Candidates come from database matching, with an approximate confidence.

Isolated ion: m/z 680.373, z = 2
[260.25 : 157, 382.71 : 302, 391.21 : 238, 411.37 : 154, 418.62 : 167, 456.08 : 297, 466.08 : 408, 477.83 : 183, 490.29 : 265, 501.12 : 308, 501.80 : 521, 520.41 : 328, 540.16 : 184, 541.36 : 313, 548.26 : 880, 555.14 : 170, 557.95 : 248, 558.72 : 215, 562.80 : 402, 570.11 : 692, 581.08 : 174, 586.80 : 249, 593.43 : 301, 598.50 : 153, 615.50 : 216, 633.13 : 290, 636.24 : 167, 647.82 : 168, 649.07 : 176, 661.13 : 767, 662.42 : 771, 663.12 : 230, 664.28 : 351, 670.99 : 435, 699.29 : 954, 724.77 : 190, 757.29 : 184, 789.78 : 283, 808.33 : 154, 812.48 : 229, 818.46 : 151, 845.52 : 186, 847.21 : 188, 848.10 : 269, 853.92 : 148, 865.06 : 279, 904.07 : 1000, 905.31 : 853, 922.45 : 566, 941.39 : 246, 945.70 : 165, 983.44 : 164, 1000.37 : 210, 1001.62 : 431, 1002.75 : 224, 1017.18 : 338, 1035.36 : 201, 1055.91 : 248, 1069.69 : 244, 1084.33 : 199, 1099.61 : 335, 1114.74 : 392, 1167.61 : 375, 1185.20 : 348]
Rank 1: FISAEIENPLAR
Match confidence: high
Formula: C61H98N16O19
Explained intensity: 25%
Bonds covered: 6 of 11
Species: Trichococcus patagoniensis
Measured neutral mass: 1358.731 Da
Interpreted peaks: 391.21 -> a4; 456.08 -> y4; 548.26 -> b5; 570.11 -> y5; 661.13 -> b6; 670.99 -> precursor-H2O²⁺; 699.29 -> y6; 812.48 -> y7; 941.39 -> y8; 983.44 -> b9-H2O; 1099.61 -> y10

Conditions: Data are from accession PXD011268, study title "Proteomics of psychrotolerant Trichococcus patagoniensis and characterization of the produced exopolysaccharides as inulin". Species sampled: Trichococcus patagoniensis. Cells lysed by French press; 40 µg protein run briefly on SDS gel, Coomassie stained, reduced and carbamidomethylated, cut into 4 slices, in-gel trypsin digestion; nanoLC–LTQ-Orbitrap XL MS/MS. Sample details: strain: DSM 18806T; material: cells; treatment: growth at 0 °C; extract: French press lysate, in-gel tryptic digest; fraction: gel slice a. For digestion, trypsin was used. Peptides were fragmented with CID. Expect fragment mass errors of up to 0.5 m/z.